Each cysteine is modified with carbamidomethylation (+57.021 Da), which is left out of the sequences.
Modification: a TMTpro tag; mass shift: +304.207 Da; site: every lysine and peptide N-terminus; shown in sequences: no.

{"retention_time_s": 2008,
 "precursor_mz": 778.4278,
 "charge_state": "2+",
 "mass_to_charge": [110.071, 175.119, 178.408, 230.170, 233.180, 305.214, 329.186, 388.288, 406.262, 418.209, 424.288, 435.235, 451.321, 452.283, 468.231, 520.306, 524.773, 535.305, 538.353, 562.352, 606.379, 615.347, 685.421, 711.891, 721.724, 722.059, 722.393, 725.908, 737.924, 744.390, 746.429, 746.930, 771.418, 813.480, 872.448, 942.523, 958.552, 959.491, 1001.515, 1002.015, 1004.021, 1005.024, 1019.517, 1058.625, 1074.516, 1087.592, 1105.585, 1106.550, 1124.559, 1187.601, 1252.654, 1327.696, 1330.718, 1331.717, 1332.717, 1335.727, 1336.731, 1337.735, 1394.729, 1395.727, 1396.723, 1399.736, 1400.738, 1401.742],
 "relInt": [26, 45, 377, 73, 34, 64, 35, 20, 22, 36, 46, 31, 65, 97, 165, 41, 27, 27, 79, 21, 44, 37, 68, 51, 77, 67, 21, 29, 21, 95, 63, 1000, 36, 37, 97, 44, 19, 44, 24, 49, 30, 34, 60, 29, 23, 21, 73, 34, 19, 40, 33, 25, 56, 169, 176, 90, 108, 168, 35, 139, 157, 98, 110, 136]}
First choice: TEVM[Oxidation]LLNPYR, probable
Mods: oxidation on M4
Theoretical neutral mass: 1554.8401 Da
Bond coverage: 4 of 9
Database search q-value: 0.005
Taxon: Homo sapiens
Observed mass: 1554.841 Da
Residues the ladder does not order: V3-N7, P8-Y9
Annotated peaks: y1 at 175.12, y3 at 435.24, b1 at 406.26, b2 at 535.31, y3-NH3 at 418.21, a3 at 606.38, prec-CH4SO++ at 746.43, intact tag at 305.21

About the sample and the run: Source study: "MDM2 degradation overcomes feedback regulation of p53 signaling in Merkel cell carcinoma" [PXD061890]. Species: Homo sapiens. Protease: trypsin. Which instrument and fragmentation? Orbitrap Fusion Lumos and HCD.